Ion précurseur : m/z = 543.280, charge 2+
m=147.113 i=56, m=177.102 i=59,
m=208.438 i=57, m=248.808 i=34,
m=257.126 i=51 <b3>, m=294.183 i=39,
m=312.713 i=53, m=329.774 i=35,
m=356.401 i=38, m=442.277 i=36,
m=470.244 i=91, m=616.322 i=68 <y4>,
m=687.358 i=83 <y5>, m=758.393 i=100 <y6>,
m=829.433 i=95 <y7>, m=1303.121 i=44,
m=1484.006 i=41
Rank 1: GAQAAAFFFR [fairly confident]
PTMs: none; Elemental formula: C52H72N14O12; Protein match: Dynein heavy chain 1, axonemal (CELE_Y77E11A.7, U4PEX3); Protein positions: 599-608; Measured neutral mass: 1084.545 Da; Residues whose order the peaks leave open: G1-Q3, F7-R10

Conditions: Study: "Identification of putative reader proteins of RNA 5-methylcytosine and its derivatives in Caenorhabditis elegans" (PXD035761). The sample originates from Caenorhabditis elegans. Conditions of this sample: material: whole worm lysate, RNA bait pulldown; time: gravid adult; medium: NGM plates with E. coli HB101. The digesting enzyme was trypsin. Tandem mass spectra were obtained on Q Exactive. Fragment peaks have been charge-reduced to 1+ wherever their charge could be determined.